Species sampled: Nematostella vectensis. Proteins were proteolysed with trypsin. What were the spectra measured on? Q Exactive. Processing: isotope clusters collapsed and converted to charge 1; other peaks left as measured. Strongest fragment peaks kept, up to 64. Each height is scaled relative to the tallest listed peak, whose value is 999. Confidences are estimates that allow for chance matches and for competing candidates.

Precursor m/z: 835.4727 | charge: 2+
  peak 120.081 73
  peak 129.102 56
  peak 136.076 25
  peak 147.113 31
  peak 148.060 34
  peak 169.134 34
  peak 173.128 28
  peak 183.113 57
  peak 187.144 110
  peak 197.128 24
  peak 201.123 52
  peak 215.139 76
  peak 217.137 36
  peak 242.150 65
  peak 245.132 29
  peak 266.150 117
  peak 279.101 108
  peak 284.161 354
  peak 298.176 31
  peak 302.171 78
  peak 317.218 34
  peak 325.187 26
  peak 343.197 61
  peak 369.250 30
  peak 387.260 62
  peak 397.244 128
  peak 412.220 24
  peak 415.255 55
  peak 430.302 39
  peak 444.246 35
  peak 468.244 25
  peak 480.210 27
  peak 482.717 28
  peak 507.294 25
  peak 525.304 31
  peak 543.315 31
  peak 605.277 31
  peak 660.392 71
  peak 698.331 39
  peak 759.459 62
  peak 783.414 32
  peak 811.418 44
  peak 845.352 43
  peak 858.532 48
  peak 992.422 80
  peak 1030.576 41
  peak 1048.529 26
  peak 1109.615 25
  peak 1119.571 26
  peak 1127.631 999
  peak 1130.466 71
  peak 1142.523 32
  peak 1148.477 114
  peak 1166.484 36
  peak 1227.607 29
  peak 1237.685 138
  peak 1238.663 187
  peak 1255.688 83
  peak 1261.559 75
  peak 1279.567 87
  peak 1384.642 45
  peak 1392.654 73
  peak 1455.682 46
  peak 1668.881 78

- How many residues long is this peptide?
  16 amino acid residues.

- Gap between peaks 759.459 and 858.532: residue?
  Gap: 99.073 | Match: valine (V) | Residue mass: 99.068

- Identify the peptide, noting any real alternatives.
  VTTIQPGDVVTEIGLK
Conf.: confident

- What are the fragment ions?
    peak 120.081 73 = n/a
  peak 129.102 56 = y1-H2O
  peak 136.076 25 = n/a
  peak 147.113 31 = y1
  peak 148.060 34 = n/a
  peak 169.134 34 = n/a
  peak 173.128 28 = a2
  peak 183.113 57 = b2-H2O
  peak 187.144 110 = internal TI-CO
  peak 197.128 24 = internal TI-H2O
  peak 201.123 52 = b2
  peak 215.139 76 = internal TI
  peak 217.137 36 = n/a
  peak 242.150 65 = internal IQ
  peak 245.132 29 = n/a
  peak 266.150 117 = n/a
  peak 279.101 108 = n/a
  peak 284.161 354 = b3-H2O
  peak 298.176 31 = n/a
  peak 302.171 78 = b3
  peak 317.218 34 = y3
  peak 325.187 26 = internal TIQ-H2O
  peak 343.197 61 = internal TIQ
  peak 369.250 30 = n/a
  peak 387.260 62 = a4
  peak 397.244 128 = b4-H2O
  peak 412.220 24 = n/a
  peak 415.255 55 = b4
  peak 430.302 39 = y4
  peak 444.246 35 = internal TTIQ
  peak 468.244 25 = internal PGDVV
  peak 480.210 27 = n/a
  peak 482.717 28 = n/a
  peak 507.294 25 = n/a
  peak 525.304 31 = b5-H2O
  peak 543.315 31 = b5
  peak 605.277 31 = n/a
  peak 660.392 71 = y6
  peak 698.331 39 = n/a
  peak 759.459 62 = y7
  peak 783.414 32 = n/a
  peak 811.418 44 = n/a
  peak 845.352 43 = n/a
  peak 858.532 48 = y8
  peak 992.422 80 = n/a
  peak 1030.576 41 = y10
  peak 1048.529 26 = n/a
  peak 1109.615 25 = y11-H2O
  peak 1119.571 26 = n/a
  peak 1127.631 999 = y11
  peak 1130.466 71 = n/a
  peak 1142.523 32 = n/a
  peak 1148.477 114 = n/a
  peak 1166.484 36 = n/a
  peak 1227.607 29 = n/a
  peak 1237.685 138 = y12-H2O
  peak 1238.663 187 = y12-NH3
  peak 1255.688 83 = y12
  peak 1261.559 75 = n/a
  peak 1279.567 87 = n/a
  peak 1384.642 45 = n/a
  peak 1392.654 73 = n/a
  peak 1455.682 46 = n/a
  peak 1668.881 78 = n/a

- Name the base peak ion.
  The identity of the m/z 1127.631 peak is y11: the last 11 residues (PGDVVTEIGLK), charge 1+.

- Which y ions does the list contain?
  y1, y3, y4, y6, y7, y8, y10, y11 and y12.

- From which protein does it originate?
  NADP-dependent 3-hydroxy acid dehydrogenase YdfG (NEMVEDRAFT_v1g53219, A7SXC4), residues 177 to 192.